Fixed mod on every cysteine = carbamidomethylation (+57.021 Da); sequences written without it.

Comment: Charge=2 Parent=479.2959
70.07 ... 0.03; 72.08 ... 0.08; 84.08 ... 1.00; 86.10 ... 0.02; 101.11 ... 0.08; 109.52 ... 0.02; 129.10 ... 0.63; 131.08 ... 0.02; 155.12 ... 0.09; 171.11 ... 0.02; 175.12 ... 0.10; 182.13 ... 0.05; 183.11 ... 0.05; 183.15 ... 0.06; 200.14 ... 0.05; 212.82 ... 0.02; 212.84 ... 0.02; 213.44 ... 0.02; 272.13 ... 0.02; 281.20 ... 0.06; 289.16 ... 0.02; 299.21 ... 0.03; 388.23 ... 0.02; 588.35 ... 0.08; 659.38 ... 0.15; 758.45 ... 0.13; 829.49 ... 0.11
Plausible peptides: {"KAVASIVNR": "very strong, 99%"}
PTMs: none | Chemical formula: C41H76N14O12 | Monoisotopic mass: 956.5767 Da | Explained intensity: 69% | Bonds covered: 7 of 8 | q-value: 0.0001 | Observed mass: 956.577 Da
Matched peaks:
y(1) 175.12
y(2) 289.16
y(3) 388.23
y(5) 588.35
y(6) 659.38
y(7) 758.45
y(8) 829.49
b(2) 200.14
b(3) 299.21
y(2)-NH3 272.13
b(2)-H2O 182.13
b(2)-NH3 183.11
b(3)-H2O 281.20
a(1) 101.11
imm. V 72.08
imm. K-NH3 84.08
imm. L/I 86.10

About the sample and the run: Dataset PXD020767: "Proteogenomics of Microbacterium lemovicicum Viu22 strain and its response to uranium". Species sampled: Microbacterium sp. LEw-1055. Recorded for this sample: strain: Viu22. Protease: trypsin. Acquisition was done on Q Exactive HF.